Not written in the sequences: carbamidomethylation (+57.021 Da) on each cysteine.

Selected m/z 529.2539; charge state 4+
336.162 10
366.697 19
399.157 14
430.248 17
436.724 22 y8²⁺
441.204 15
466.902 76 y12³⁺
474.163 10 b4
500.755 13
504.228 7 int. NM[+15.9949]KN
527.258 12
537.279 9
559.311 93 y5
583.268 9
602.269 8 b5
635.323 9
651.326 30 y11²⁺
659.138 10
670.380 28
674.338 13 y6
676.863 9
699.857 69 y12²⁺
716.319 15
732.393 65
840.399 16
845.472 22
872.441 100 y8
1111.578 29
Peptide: DPNM[+15.9949]KNPWDKPTDPDSIK
Confidence: 0.90
Mods: oxidation on M4
Molecular formula: C91H140N24O32S
Calculated monoisotopic mass: 2112.9786 Da
Mass error: +3.7 ppm
Intensity explained: 57%
Bond coverage: 7 of 17
Precursor neutral mass: 2112.986 Da
Residues whose order the peaks leave open: D1-M4, W8-K10, P11-T12, P14-K18

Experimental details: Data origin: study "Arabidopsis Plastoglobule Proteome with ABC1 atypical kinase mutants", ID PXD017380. The biological material was derived from Arabidopsis thaliana. The peptides come from proteins digested with trypsin. These spectra were measured on Q Exactive.